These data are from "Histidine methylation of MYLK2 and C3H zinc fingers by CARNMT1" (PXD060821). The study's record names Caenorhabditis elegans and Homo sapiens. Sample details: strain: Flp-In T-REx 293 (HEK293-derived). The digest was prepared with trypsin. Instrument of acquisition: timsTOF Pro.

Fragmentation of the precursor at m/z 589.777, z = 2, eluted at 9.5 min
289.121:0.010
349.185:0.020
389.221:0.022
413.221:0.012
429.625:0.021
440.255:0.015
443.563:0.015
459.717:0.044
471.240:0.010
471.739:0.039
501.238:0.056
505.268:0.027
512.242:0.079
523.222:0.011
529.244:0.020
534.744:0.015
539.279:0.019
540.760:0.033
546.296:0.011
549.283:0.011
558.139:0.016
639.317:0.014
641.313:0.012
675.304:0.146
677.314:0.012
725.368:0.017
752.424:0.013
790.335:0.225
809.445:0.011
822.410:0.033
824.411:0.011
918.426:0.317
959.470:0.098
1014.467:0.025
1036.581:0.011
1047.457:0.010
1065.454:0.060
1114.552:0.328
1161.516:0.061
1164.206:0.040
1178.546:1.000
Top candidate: LM(+15.99)KDYYSSR
Conf.: very high
Matched intensity: 65%; Cleavages seen: 6 of 8; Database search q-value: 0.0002; Taxon: Homo sapiens; Precursor neutral mass: 1177.539 Da; Order not shown by the fragments: S7-R9
Assignments: 349.185 -> y3, 389.221 -> b3, 459.717 -> y7^2, 512.242 -> y4, 675.304 -> y5, 790.335 -> y6, 918.426 -> y7, 1047.457 -> y8-H2O, 1065.454 -> y8, 1178.546 -> prec